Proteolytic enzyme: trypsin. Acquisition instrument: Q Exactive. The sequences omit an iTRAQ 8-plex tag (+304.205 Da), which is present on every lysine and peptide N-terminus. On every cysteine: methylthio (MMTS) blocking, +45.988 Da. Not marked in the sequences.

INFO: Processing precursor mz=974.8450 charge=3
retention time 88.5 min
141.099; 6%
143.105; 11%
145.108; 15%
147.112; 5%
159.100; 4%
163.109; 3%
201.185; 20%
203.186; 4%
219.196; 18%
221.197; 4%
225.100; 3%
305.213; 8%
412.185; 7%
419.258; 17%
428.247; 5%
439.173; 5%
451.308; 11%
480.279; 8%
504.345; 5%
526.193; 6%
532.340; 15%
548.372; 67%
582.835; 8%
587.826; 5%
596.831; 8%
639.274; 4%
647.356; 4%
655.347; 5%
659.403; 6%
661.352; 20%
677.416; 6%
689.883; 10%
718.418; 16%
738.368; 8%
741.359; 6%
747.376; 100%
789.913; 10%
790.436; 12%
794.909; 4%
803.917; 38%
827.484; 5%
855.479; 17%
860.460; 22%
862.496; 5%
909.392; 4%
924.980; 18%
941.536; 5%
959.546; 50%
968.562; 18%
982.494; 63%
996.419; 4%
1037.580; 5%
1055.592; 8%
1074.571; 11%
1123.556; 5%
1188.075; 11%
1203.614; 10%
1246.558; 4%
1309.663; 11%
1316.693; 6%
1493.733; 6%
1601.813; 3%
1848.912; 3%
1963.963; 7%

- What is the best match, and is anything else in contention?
  - NLWHLSHEGDILEDPANEPK [0.99]

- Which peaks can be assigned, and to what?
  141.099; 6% [unassigned]
143.105; 11% [unassigned]
145.108; 15% [unassigned]
147.112; 5% [unassigned]
159.100; 4% [unassigned]
163.109; 3% [unassigned]
201.185; 20% [unassigned]
203.186; 4% [unassigned]
219.196; 18% [unassigned]
221.197; 4% [unassigned]
225.100; 3% [internal SH]
305.213; 8% [cleaved tag]
412.185; 7% [internal PANE]
419.258; 17% [b1]
428.247; 5% [b4^2]
439.173; 5% [unassigned]
451.308; 11% [unassigned]
480.279; 8% [y6^2]
504.345; 5% [a2]
526.193; 6% [unassigned]
532.340; 15% [b2]
548.372; 67% [y2]
582.835; 8% [unassigned]
587.826; 5% [b7-18^2]
596.831; 8% [b7^2]
639.274; 4% [unassigned]
647.356; 4% [unassigned]
655.347; 5% [unassigned]
659.403; 6% [y3-18]
661.352; 20% [b8^2]
677.416; 6% [y3]
689.883; 10% [unassigned]
718.418; 16% [b3]
738.368; 8% [b10-18^2]
741.359; 6% [unassigned]
747.376; 100% [b10^2]
789.913; 10% [unassigned]
790.436; 12% [unassigned]
794.909; 4% [b11-18^2]
803.917; 38% [b11^2]
827.484; 5% [a4]
855.479; 17% [b4]
860.460; 22% [b12^2]
862.496; 5% [y5]
909.392; 4% [unassigned]
924.980; 18% [b13^2]
941.536; 5% [y6-18]
959.546; 50% [y6]
968.562; 18% [b5]
982.494; 63% [b14^2]
996.419; 4% [unassigned]
1037.580; 5% [b6-18]
1055.592; 8% [b6]
1074.571; 11% [y7]
1123.556; 5% [b17^2]
1188.075; 11% [b18^2]
1203.614; 10% [y8]
1246.558; 4% [unassigned]
1309.663; 11% [unassigned]
1316.693; 6% [y9]
1493.733; 6% [b10]
1601.813; 3% [y12]
1848.912; 3% [unassigned]
1963.963; 7% [b14]

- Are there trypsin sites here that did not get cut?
  No missed cleavages.

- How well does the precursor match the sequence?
  Computed m/z 974.8450, giving 0.0 ppm error.